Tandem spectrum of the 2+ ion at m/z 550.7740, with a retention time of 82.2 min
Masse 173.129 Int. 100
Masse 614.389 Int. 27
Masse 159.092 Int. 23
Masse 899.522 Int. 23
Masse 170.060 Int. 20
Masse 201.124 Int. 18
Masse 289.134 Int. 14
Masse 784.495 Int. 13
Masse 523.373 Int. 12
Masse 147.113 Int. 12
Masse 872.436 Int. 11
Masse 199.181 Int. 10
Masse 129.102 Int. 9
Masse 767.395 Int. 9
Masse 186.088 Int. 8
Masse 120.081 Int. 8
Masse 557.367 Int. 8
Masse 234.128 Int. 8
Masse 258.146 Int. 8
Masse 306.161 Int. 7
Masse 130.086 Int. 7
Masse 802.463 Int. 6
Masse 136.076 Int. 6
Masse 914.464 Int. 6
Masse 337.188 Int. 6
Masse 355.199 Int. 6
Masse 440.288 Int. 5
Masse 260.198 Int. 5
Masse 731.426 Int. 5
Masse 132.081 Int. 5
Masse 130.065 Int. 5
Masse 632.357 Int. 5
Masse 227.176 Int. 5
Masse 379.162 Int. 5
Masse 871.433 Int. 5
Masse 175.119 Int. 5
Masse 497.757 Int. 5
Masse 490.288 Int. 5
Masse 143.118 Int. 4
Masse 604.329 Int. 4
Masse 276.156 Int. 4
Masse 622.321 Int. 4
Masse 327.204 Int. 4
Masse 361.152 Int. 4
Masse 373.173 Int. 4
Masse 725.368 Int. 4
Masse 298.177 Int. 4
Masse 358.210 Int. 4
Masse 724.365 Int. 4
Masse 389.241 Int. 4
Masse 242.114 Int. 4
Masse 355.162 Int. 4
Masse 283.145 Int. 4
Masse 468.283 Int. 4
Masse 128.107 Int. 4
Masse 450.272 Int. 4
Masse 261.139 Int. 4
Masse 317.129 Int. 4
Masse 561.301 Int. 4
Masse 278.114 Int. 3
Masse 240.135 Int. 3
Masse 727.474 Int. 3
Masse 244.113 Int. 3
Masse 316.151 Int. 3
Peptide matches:
1. WFYNTLEK	high
Modified residues: none
Elemental formula: C54H73N11O14
Error: -0.4 ppm
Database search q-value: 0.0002
Protein: 16S rRNA (cytosine(967)-C(5))-methyltransferase (sun, D5RA81)
Protein positions: 145-152
Species: Fusobacterium nucleatum
Measured neutral mass: 1099.533 Da
Fragment annotation:
Masse 173.129 Int. 100 [?]
Masse 614.389 Int. 27 [?]
Masse 159.092 Int. 23 [W immonium]
Masse 899.522 Int. 23 [?]
Masse 170.060 Int. 20 [?]
Masse 201.124 Int. 18 [?]
Masse 289.134 Int. 14 [?]
Masse 784.495 Int. 13 [?]
Masse 523.373 Int. 12 [?]
Masse 147.113 Int. 12 [y1]
Masse 872.436 Int. 11 [?]
Masse 199.181 Int. 10 [?]
Masse 129.102 Int. 9 [y1-H2O]
Masse 767.395 Int. 9 [y6]
Masse 186.088 Int. 8 [?]
Masse 120.081 Int. 8 [F immonium]
Masse 557.367 Int. 8 [?]
Masse 234.128 Int. 8 [?]
Masse 258.146 Int. 8 [y2-H2O]
Masse 306.161 Int. 7 [a2]
Masse 130.086 Int. 7 [y1-NH3]
Masse 802.463 Int. 6 [?]
Masse 136.076 Int. 6 [Y immonium]
Masse 914.464 Int. 6 [y7]
Masse 337.188 Int. 6 [?]
Masse 355.199 Int. 6 [?]
Masse 440.288 Int. 5 [?]
Masse 260.198 Int. 5 [?]
Masse 731.426 Int. 5 [?]
Masse 132.081 Int. 5 [?]
Masse 130.065 Int. 5 [?]
Masse 632.357 Int. 5 [?]
Masse 227.176 Int. 5 [?]
Masse 379.162 Int. 5 [?]
Masse 871.433 Int. 5 [?]
Masse 175.119 Int. 5 [?]
Masse 497.757 Int. 5 [?]
Masse 490.288 Int. 5 [y4]
Masse 143.118 Int. 4 [?]
Masse 604.329 Int. 4 [y5]
Masse 276.156 Int. 4 [y2]
Masse 622.321 Int. 4 [?]
Masse 327.204 Int. 4 [?]
Masse 361.152 Int. 4 [?]
Masse 373.173 Int. 4 [?]
Masse 725.368 Int. 4 [?]
Masse 298.177 Int. 4 [?]
Masse 358.210 Int. 4 [?]
Masse 724.365 Int. 4 [?]
Masse 389.241 Int. 4 [y3]
Masse 242.114 Int. 4 [?]
Masse 355.162 Int. 4 [?]
Masse 283.145 Int. 4 [?]
Masse 468.283 Int. 4 [?]
Masse 128.107 Int. 4 [?]
Masse 450.272 Int. 4 [?]
Masse 261.139 Int. 4 [?]
Masse 317.129 Int. 4 [?]
Masse 561.301 Int. 4 [?]
Masse 278.114 Int. 3 [?]
Masse 240.135 Int. 3 [?]
Masse 727.474 Int. 3 [?]
Masse 244.113 Int. 3 [?]
Masse 316.151 Int. 3 [?]
Probable second peptide in the scan: SIDGIGPSLIK/2 at m/z 550.32, with 201.124 b2; 260.198 y2; 316.151 b3; 373.173 b4; 557.367 y5; 614.389 y6; 727.474 y7; 784.495 y8; 899.522 y9

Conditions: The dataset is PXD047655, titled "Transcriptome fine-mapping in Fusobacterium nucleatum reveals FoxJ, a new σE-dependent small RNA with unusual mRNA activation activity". The sample comes from Fusobacterium nucleatum subsp. nucleatum ATCC 23726. The study maps transcript 5' and 3' ends in Fusobacterium nucleatum and characterises FoxJ, a sigma E-dependent small RNA. Proteomics compared cells overexpressing FoxJ from a plasmid with empty-plasmid controls, by analysis of an excised SDS gel band and by label-free total proteome analysis. Conditions of this sample: strain: ATCC 23726; material: cells; genome: NZ_CP028109.1. enzyme=trypsin. Fragmentation: HCD; instrument: Orbitrap Fusion.